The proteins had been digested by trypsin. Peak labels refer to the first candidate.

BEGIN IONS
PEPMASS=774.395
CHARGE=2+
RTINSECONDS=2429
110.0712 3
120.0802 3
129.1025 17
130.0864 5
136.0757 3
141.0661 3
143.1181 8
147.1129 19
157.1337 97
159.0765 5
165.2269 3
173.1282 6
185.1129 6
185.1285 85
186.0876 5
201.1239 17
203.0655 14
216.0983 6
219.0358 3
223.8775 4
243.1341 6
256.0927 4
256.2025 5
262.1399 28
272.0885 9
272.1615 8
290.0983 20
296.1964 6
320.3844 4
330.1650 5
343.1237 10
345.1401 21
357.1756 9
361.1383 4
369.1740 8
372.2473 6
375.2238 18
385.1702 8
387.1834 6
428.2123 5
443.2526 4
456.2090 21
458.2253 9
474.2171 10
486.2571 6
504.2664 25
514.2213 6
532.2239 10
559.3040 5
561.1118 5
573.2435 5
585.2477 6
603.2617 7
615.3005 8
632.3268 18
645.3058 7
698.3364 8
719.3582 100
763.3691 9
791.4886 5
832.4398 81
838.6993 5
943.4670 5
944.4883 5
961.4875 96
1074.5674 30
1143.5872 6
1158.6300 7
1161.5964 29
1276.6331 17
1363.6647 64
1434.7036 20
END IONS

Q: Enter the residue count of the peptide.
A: 14 residues.

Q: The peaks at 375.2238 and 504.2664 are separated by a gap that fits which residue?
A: With a residue mass of 129.0426, glutamate (E) matches the gap of 129.0426.

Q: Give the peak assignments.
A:
y1: 147.1129
y2: 262.1399
y3: 375.2238
y4: 504.2664
y5: 632.3268
y6: 719.3582
y7: 832.4398
y8: 961.4875
y9: 1074.5674
y10: 1161.5964
y11: 1276.6331
y12: 1363.6647
y13: 1434.7036
b2: 185.1285
b3: 272.1615
b4: 387.1834
b5: 474.2171
y1-H2O: 129.1025
y1-NH3: 130.0864
y4-H2O: 486.2571
y5-NH3: 615.3005
y8-H2O: 943.4670
y10-H2O: 1143.5872
b4-H2O: 369.1740
b5-H2O: 456.2090
b7-H2O: 698.3364
a2: 157.1337
int AS-H2O: 141.0661
int AS: 159.0765
int SL-CO: 173.1282
int SL: 201.1239
int SD: 203.0655
int SQ: 216.0983
int LE: 243.1341
int SDS-H2O: 272.0885
int SDS: 290.0983
int SLE: 330.1650
int SQE: 345.1401
int ASDS: 361.1383
int SLEI: 443.2526
int EISQ: 458.2253

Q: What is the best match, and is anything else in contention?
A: IASDSLEISQEIDK
Probability correct: 99%

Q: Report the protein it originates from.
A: Methyl-accepting chemotaxis protein TlpA (tlpA, A0AAE7PHF0, Helicobacter pylori), residues 651 to 664; the same sequence is also encoded elsewhere (other genes: 31).